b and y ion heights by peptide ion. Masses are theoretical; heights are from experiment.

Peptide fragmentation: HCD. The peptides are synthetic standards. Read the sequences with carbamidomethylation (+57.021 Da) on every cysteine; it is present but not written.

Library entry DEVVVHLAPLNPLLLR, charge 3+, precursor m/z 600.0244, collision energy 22
175.119 / 20 (y1)
245.077 / 460 (b2)
288.203 / 40 (y2)
306.216 / 610 (y5^2+)
340.174 / 10 (b6^2+)
344.145 / 150 (b3)
363.237 / 200 (y6^2+)
396.716 / 60 (b7^2+)
401.287 / 120 (y3)
432.235 / 170 (b8^2+)
443.214 / 60 (b4)
468.305 / 460 (y8^2+)
480.761 / 280 (b9^2+)
503.824 / 20 (y9^2+)
514.371 / 70 (y4)
537.303 / 70 (b10^2+)
542.282 / 20 (b5)
611.424 / 1000 (y5)
628.896 / 60 (y11^2+)
642.851 / 30 (b12^2+)
678.430 / 110 (y12^2+)
699.393 / 20 (b13^2+)
725.467 / 320 (y6)
727.964 / 270 (y13^2+)
777.498 / 480 (y14^2+)
792.425 / 80 (b7)
838.551 / 40 (y7)
863.462 / 650 (b8)
935.604 / 200 (y8)
1006.641 / 30 (y9)
1073.599 / 160 (b10)
1187.642 / 150 (b11)

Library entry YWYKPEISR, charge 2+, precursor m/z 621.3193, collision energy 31
175.119 / 50 (y1)
262.151 / 10 (y2)
301.169 / 20 (y5^2+)
350.150 / 470 (b2)
365.216 / 50 (y6^2+)
375.235 / 50 (y3)
446.748 / 50 (y7^2+)
504.278 / 20 (y4)
513.213 / 40 (b3)
539.788 / 160 (y8^2+)
601.330 / 1000 (y5)
729.425 / 320 (y6)
892.489 / 760 (y7)
1078.568 / 30 (y8)

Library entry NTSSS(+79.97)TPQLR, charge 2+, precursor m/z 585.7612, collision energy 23
175.119 / 140 (y1)
216.098 / 940 (b2)
288.203 / 50 (y2)
303.130 / 70 (b3)
390.162 / 40 (b4)
478.216 / 180 (y8^2+)
513.314 / 530 (y4)
528.740 / 370 (y9^2+)
614.362 / 150 (y5)
781.360 / 180 (y6)
868.392 / 330 (y7)
955.424 / 1000 (y8)

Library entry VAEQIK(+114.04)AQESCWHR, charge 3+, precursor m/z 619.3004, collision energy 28
171.113 / 620 (b2)
175.119 / 190 (y1)
300.155 / 130 (b3)
312.178 / 110 (y2)
428.214 / 120 (b4)
498.257 / 150 (y3)
501.714 / 80 (y7^2+)
537.233 / 170 (y8^2+)
541.298 / 70 (b5)
658.288 / 820 (y4)
714.844 / 530 (y10^2+)
745.320 / 320 (y5)
778.873 / 430 (y11^2+)
843.394 / 1000 (y12^2+)
874.362 / 270 (y6)
878.913 / 810 (y13^2+)
1002.421 / 190 (y7)
1073.458 / 240 (y8)
1315.596 / 110 (y9)

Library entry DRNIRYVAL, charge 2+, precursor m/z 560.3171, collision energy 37
132.102 / 240 (y1)
203.139 / 220 (y2)
272.135 / 90 (b2)
302.207 / 20 (y3)
328.185 / 330 (b5^2+)
386.178 / 60 (b3)
409.717 / 100 (b6^2+)
459.251 / 90 (b7^2+)
494.770 / 110 (b8^2+)
499.262 / 100 (b4)
502.804 / 1000 (y8^2+)
734.456 / 110 (y6)
848.499 / 260 (y7)

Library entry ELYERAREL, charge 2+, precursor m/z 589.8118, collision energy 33
132.102 / 80 (y1)
243.134 / 430 (b2)
322.696 / 420 (y5^2+)
417.246 / 80 (y3)
459.743 / 320 (b7^2+)
468.749 / 460 (y7^2+)
488.283 / 220 (y4)
524.265 / 610 (b8^2+)
525.291 / 1000 (y8^2+)

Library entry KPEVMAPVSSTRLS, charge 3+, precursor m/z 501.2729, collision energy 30
106.050 / 70 (y1)
219.134 / 20 (y2)
226.155 / 20 (b2)
325.677 / 20 (y6^2+)
328.675 / 60 (b6^2+)
375.235 / 30 (y3)
377.202 / 100 (b7^2+)
423.738 / 170 (y8^2+)
454.266 / 60 (b4)
470.252 / 20 (b9^2+)
476.283 / 110 (y4)
563.315 / 210 (y5)
585.307 / 130 (b5)
650.347 / 900 (y6)
656.344 / 1000 (b6)
698.884 / 10 (b13^2+)
749.415 / 140 (y7)
846.468 / 50 (y8)
852.465 / 70 (b8)

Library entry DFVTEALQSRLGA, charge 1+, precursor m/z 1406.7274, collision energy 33
263.103 / 80 (b2)
362.171 / 70 (b3)
416.262 / 80 (y4)
463.219 / 80 (b4)
503.294 / 90 (y5)
592.261 / 90 (b5)
631.352 / 60 (y6)
663.298 / 330 (b6)
744.436 / 80 (y7)
776.383 / 200 (b7)
815.473 / 620 (y8)
944.516 / 70 (y9)
1147.574 / 200 (b10)
1260.658 / 40 (b11)
1291.700 / 1000 (y12)
1317.680 / 30 (b12)

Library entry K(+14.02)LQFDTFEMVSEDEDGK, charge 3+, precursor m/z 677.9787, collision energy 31
147.113 / 20 (y1)
204.134 / 100 (y2)
319.161 / 110 (y3)
374.205 / 30 (b6^2+)
384.261 / 30 (b3)
390.156 / 30 (y7^2+)
448.204 / 80 (y4)
512.261 / 70 (b8^2+)
563.231 / 170 (y5)
646.356 / 150 (b5)
670.831 / 20 (b11^2+)
692.273 / 180 (y6)
747.404 / 250 (b6)
779.305 / 1000 (y7)
878.374 / 410 (y8)
894.472 / 240 (b7)
1009.414 / 190 (y9)
1023.515 / 690 (b8)
1138.457 / 70 (y10)
1154.555 / 360 (b9)

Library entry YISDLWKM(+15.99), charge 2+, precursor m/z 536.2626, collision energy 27
166.053 / 160 (y1)
277.155 / 230 (b2)
294.148 / 140 (y2)
364.187 / 20 (b3)
454.731 / 10 (y7^2+)
479.214 / 40 (b4)
480.228 / 100 (y3)
592.298 / 10 (b5)
593.312 / 70 (y4)
708.339 / 70 (y5)
778.377 / 40 (b6)
795.371 / 1000 (y6)
908.455 / 70 (y7)

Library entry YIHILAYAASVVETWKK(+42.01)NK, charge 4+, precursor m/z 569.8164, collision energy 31
131.081 / 20 (y2^2+)
147.113 / 140 (y1)
207.610 / 30 (b3^2+)
261.156 / 90 (y2)
414.214 / 300 (b3)
423.745 / 260 (y6^2+)
431.261 / 140 (y3)
437.745 / 50 (b7^2+)
488.267 / 160 (y7^2+)
527.298 / 190 (b4)
537.801 / 670 (y8^2+)
559.356 / 120 (y4)
587.335 / 350 (y9^2+)
630.851 / 1000 (y10^2+)
640.382 / 220 (b5)
666.370 / 880 (y11^2+)
667.370 / 40 (y17^3+)
701.888 / 430 (y12^2+)
711.419 / 710 (b6)
745.436 / 140 (y5)
783.420 / 50 (y13^2+)
846.483 / 360 (y6)
874.482 / 380 (b7)
875.480 / 120 (y15^2+)
945.519 / 200 (b8)
975.526 / 400 (y7)
1074.594 / 280 (y8)

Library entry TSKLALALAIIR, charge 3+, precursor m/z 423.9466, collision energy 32
175.119 / 250 (y1)
201.147 / 10 (y3^2+)
288.203 / 210 (y2)
317.182 / 20 (b3)
401.287 / 420 (y3)
430.266 / 30 (b4)
472.324 / 1000 (y4)
501.303 / 150 (b5)
585.408 / 350 (y5)
614.387 / 130 (b6)
656.445 / 170 (y6)
685.424 / 240 (b7)
769.529 / 10 (y7)
798.508 / 30 (b8)
953.651 / 20 (y9)

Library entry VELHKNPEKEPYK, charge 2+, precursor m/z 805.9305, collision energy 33
147.113 / 80 (y1)
229.118 / 210 (b2)
310.176 / 150 (y2)
407.229 / 1000 (y3)
479.261 / 340 (b4)
536.271 / 110 (y4)
566.803 / 60 (y9^2+)
602.820 / 100 (b10^2+)
607.356 / 380 (b5)
635.333 / 500 (y10^2+)
651.346 / 70 (b11^2+)
664.366 / 160 (y5)
691.875 / 490 (y11^2+)
721.399 / 390 (b6)
732.878 / 210 (b12^2+)
756.396 / 110 (y12^2+)
890.462 / 620 (y7)
947.495 / 140 (b8)
1004.505 / 580 (y8)
1075.589 / 90 (b9)
1132.600 / 430 (y9)
1204.632 / 300 (b10)
1269.659 / 110 (y10)